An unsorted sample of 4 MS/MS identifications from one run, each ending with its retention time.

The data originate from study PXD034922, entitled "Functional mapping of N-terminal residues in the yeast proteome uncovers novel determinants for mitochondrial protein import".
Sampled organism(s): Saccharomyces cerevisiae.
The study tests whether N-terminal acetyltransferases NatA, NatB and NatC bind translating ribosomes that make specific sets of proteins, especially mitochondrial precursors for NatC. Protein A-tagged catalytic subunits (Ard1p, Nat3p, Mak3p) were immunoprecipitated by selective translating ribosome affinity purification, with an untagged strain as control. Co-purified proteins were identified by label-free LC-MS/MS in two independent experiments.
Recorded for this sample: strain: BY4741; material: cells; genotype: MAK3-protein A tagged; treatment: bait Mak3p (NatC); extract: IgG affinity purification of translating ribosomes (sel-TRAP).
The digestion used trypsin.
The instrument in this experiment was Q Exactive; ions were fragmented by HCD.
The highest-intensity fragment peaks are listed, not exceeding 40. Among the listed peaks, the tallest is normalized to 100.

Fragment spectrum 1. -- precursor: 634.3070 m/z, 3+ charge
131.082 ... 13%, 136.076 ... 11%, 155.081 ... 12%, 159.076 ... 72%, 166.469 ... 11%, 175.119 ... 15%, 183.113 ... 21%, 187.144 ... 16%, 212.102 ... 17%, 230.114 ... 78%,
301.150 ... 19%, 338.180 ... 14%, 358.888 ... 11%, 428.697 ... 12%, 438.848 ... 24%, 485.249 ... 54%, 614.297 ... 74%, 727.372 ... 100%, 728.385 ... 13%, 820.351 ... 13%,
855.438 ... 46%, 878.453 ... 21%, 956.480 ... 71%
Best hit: TGAATAAENSATQLEFYR
How sure: high, 99%
What each peak is:
* 175.119 = y1
* 338.180 = y2
* 485.249 = y3
* 614.297 = y4
* 727.372 = y5
* 855.438 = y6
* 956.480 = y7
* 159.076 = b2
* 230.114 = b3
* 301.150 = b4
* 212.102 = b3-H2O
* 131.082 = a2
* 136.076 = Imm-Y
tR = 43.9 min

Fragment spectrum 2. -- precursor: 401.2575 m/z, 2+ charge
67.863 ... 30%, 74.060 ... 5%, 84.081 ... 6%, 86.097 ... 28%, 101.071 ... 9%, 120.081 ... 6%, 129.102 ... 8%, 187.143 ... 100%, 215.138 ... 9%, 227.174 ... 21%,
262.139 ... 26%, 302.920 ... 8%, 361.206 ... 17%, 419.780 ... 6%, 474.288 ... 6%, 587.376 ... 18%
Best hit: TILLVDK
How sure: high, 98%
What each peak is:
* 262.139 = y2
* 361.206 = y3
* 474.288 = y4
* 587.376 = y5
* 215.138 = b2
* 129.102 = y1-H2O
* 74.060 = a1
* 187.143 = a2
* 227.174 = int IL
* 84.081 = Imm-K-NH3
* 86.097 = Imm-L/I
tR = 32.0 min

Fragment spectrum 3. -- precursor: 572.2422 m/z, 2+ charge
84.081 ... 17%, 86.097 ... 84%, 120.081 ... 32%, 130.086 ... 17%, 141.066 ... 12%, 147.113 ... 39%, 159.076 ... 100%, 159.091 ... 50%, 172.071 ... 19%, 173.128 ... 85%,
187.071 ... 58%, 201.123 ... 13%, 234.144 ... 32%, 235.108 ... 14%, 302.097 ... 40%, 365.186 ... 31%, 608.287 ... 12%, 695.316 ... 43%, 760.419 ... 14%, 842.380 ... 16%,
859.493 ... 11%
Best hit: DADFSGWMSK
How sure: high, 99%
What each peak is:
* 147.113 = y1
* 234.144 = y2
* 365.186 = y3
* 608.287 = y5
* 695.316 = y6
* 842.380 = y7
* 187.071 = b2
* 302.097 = b3
* 130.086 = y1-NH3
* 159.076 = a2
* 235.108 = int FS
* 84.081 = Imm-K-NH3
* 120.081 = Imm-F
* 159.091 = Imm-W
tR = 49.4 min

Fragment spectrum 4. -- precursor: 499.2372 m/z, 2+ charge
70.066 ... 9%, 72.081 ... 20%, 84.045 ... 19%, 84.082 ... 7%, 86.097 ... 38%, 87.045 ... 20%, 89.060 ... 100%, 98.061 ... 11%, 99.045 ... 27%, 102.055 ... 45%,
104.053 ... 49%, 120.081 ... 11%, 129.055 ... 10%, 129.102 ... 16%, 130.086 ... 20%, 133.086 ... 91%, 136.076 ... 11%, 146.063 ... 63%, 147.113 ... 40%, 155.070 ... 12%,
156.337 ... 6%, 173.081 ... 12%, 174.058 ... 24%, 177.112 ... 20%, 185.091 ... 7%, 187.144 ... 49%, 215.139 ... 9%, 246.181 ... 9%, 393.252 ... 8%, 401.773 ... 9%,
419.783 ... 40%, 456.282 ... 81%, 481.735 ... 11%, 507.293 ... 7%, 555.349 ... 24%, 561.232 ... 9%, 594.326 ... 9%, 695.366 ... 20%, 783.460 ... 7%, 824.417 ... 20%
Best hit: [Acetyl]-METSNFVK
How sure: high, 99%
What each peak is:
* 147.113 = y1
* 246.181 = y2
* 393.252 = y3
* 507.293 = y4
* 594.326 = y5
* 695.366 = y6
* 824.417 = y7
* 174.058 = b1
* 129.102 = y1-H2O
* 130.086 = y1-NH3
* 146.063 = a1
* 72.081 = Imm-V
* 84.045 = Imm-E-H2O
* 84.082 = Imm-K-NH3
* 102.055 = Imm-E
* 104.053 = Imm-M
* 120.081 = Imm-F
tR = 44.2 min